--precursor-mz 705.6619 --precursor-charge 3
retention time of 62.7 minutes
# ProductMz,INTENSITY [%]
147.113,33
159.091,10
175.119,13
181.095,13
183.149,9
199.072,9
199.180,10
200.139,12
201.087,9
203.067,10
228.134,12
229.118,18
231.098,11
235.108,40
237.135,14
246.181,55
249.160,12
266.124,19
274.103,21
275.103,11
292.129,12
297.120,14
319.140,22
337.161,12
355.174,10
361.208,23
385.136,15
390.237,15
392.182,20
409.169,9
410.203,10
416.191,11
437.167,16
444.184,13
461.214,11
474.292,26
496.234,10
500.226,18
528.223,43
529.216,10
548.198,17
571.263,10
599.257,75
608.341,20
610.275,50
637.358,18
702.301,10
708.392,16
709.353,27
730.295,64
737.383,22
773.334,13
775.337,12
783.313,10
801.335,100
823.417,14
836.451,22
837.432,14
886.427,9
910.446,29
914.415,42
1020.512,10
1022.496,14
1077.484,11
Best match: DFAGHAMALYQSDAYLDVK - probable, 90%
Elemental formula: C95H139N23O30S
Calculated mass: 2113.9779 Da
Mass error: -6.6 ppm
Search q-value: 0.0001
Observed mass: 2113.964 Da
Labelled peaks:
ion	m/z
y1	147.113
SD internal	203.067
LD internal	229.118
a2	235.108
y2	246.181
AGH internal	266.124
SDA internal	274.103
YQ internal	292.129
AGHA internal	337.161
y3	361.208
YLD internal	392.182
SDAY internal	437.167
y4	474.292
a5	500.226
b5	528.223
a6	571.263
b6	599.257
y5	637.358
a7	702.301
y6	708.392
b7	730.295
a8	773.334
b8-H2O	783.313
b8	801.335
y7	823.417
a9	886.427
y8	910.446
b9	914.415
y9-H2O	1020.512
b10	1077.484

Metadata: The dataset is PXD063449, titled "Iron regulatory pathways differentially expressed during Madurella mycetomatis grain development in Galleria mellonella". Material from Madurella mycetomatis was analysed. Conditions of this sample: strain: MM55; material: mycelia; treatment: iron limitation; time: 7 days; medium: iron-deplete yeast nitrogen base with glucose and glutamine, pH 6.5; extract: SDS lysate, FASP tryptic digest. Proteins were cut into peptides with trypsin. These are HCD spectra acquired on Q Exactive.